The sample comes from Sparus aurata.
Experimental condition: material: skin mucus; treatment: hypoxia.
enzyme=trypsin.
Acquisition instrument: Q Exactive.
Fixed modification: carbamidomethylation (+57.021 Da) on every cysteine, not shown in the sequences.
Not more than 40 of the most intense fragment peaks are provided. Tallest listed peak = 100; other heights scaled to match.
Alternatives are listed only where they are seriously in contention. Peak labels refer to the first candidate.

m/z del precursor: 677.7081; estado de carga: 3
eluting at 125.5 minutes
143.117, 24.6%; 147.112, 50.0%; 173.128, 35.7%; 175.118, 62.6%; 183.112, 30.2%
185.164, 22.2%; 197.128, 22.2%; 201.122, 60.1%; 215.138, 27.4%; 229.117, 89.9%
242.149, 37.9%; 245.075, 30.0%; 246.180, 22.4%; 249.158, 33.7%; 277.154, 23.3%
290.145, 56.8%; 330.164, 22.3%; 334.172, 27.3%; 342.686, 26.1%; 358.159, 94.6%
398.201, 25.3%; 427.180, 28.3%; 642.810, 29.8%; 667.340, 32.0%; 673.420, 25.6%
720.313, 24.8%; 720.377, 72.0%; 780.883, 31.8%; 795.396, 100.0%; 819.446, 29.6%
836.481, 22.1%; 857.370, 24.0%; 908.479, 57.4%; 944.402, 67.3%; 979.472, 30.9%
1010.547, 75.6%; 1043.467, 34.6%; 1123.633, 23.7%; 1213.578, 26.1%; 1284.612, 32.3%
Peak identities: y1 +K at 147.112, y2 +V at 246.180, y3^2 +V at 173.128, y6 +QSL at 673.420, y7 +Y at 836.481, y9 +SS at 1010.547, y10 +L at 1123.633, b6 at 667.340, b7 +Q at 795.396, b8 +L at 908.479
Rank 1: IPAEQQQLLSSYQSLVVK
Assignment confidence: 0.99
Modified residues: none
Precursor error: -1.1 ppm
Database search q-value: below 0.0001
Protein's organism: Sparus aurata
Residues whose order the peaks leave open: I1-Q6, Q13-L15
Probably mixed in: LDEIYIAGLVSHSDLDDR, 3+, precursor 677.67. Ions: y1 at 175.118, b2 at 229.117, y2 at 290.145, b3 at 358.159, y6 at 720.313, y7 at 857.370, y8 at 944.402, y9 at 1043.467, y11 at 1213.578, y12 at 1284.612